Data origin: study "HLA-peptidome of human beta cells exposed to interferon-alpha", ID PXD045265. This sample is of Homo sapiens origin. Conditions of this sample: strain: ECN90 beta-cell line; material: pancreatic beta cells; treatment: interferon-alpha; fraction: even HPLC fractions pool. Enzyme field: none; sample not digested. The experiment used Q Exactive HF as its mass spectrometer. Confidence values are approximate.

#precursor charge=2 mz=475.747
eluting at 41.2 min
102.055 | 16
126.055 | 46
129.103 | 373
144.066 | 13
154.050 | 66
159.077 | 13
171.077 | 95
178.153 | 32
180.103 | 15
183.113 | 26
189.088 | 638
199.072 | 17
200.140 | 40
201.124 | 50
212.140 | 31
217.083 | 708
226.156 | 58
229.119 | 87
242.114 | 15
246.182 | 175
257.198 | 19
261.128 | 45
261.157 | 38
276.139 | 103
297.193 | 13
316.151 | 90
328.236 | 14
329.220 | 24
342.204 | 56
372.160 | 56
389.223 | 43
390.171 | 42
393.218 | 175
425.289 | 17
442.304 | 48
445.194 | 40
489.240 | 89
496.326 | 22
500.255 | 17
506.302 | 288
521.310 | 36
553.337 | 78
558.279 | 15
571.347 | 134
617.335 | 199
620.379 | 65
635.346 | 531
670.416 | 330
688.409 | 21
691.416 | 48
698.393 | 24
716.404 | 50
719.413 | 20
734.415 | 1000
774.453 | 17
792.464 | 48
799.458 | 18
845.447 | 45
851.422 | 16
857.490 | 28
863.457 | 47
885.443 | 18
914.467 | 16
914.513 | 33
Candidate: SEVELM[Oxidation]KV
Probability correct: 0.99
Elemental formula: C40H71N9O15S; Theoretical neutral mass: 949.4790 Da; Matched intensity: 78%; Bond coverage: 6 of 7; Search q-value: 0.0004; Observed mass: 949.479 Da; Order not shown by the fragments: K7-V8
Marked peaks:
Imm-E	102.06
a2	189.09
b2-H2O	199.07
int(EV-CO)	201.12
b2	217.08
int(EV)	229.12
y2	246.18
int(LM[Oxidation])	261.13
int(M[Oxidation]K)	276.14
b3	316.15
y3-CH4SO	329.22
int(VEL)	342.20
int(ELM[Oxidation]-H2O)	372.16
int(LM[Oxidation]K)	389.22
int(ELM[Oxidation])	390.17
y3	393.22
y4-CH4SO	442.30
b4	445.19
int(VELM[Oxidation])	489.24
y4	506.30
b5	558.28
y5-CH4SO	571.35
y5-H2O	617.34
y5	635.35
y6-CH4SO	670.42
y6-H2O	716.40
y6	734.42
y7-CH4SO	799.46
y7-H2O	845.45
y7	863.46